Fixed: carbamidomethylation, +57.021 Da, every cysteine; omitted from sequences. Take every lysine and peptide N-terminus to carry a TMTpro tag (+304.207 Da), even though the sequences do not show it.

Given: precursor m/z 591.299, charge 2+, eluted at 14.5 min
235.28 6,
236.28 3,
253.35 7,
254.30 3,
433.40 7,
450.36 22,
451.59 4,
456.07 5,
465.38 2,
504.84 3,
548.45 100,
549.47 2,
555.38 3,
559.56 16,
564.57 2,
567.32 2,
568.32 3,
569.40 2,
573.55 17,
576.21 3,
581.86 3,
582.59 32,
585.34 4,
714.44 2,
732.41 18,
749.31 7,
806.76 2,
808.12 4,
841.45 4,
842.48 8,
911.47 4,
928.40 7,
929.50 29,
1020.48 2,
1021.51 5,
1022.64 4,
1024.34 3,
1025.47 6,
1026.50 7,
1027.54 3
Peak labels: y4+ 450.36; y7+ +PSD 749.31; b1+ +Q 433.40; b4+ +PSD 732.41; b4-H2O+ 714.44; precursor-H2O++ 582.59
ID: QPSDMGSR (confidence 0.75) / anything else (confidence 0.25)

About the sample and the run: Organism(s): Homo sapiens. The study maps ERK-dependent protein and phosphosite changes in KRAS mutant pancreatic cancer cell lines treated with the selective ERK1/2 inhibitor SCH772984 or DMSO for 1 and 24 h. Each cell line forms one TMTpro 16-plex set (quadruplicates per condition and time), fractionated by high-pH reversed phase and analysed for global proteome and Fe-NTA/TiO2-enriched phosphoproteome. Sample details: material: cultured cells; health: pancreatic ductal adenocarcinoma (KRAS mutant); extract: total peptides (global proteome); multiplexed conditions: SCH772984 1 uM vs vehicle (DMSO), 1 h and 24 h; fraction: 8. The enzyme used for digestion was trypsin. The instrument was Orbitrap Fusion Lumos, and the fragmentation method was CID. The fragment scans are low resolution (about ±0.5 m/z).